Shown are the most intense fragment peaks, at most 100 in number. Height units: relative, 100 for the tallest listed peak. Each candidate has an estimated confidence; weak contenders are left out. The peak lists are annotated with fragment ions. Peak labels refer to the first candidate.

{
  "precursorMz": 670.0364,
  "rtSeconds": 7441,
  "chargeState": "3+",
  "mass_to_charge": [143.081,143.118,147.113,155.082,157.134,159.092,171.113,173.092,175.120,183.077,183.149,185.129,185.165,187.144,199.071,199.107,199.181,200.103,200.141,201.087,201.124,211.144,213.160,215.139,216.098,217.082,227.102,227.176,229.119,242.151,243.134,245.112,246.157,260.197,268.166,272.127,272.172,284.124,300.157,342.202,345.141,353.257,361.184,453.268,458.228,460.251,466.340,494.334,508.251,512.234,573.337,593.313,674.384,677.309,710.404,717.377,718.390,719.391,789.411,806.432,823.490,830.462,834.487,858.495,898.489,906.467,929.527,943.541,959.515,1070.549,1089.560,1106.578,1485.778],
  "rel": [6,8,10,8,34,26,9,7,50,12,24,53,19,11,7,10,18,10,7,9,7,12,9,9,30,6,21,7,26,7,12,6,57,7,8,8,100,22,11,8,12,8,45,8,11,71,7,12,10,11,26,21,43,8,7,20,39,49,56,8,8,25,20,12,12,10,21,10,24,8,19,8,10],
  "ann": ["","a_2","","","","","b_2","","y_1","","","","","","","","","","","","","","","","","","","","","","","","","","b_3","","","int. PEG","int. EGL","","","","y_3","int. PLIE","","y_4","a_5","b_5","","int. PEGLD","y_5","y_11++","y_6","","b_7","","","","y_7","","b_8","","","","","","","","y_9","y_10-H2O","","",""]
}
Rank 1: LGPLIESLPEGLDTLVGER [0.99]
Modifications: none
Formula: C89H150N22O30
Error: -0.7 ppm
Intensity explained: 33%
Bonds covered: 12 of 18
Organism: Paracoccus denitrificans
Order not shown by the fragments: L1-G2, E6-S7, P9-E10, G11-L12, G17-E18
Probable co-eluting peptide: TNELVGWVEATSPLFDAR/3 at m/z 669.01, with 216.098: b_2, 246.157: y_2, 345.141: b_3, 458.228: b_4, 508.251: y_4, 718.390: y_6, 906.467: y_8

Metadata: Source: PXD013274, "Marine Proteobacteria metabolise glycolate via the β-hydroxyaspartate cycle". Sample from Paracoccus denitrificans PD1222. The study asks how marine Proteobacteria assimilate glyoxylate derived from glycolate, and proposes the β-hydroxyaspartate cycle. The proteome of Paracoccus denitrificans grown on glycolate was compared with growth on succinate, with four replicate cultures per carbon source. The sample: strain: PD1222; material: cells; time: mid-exponential phase; extract: SDS lysate, tryptic peptides (SP3). Peptides were produced with trypsin as the protease. The instrument was Q Exactive.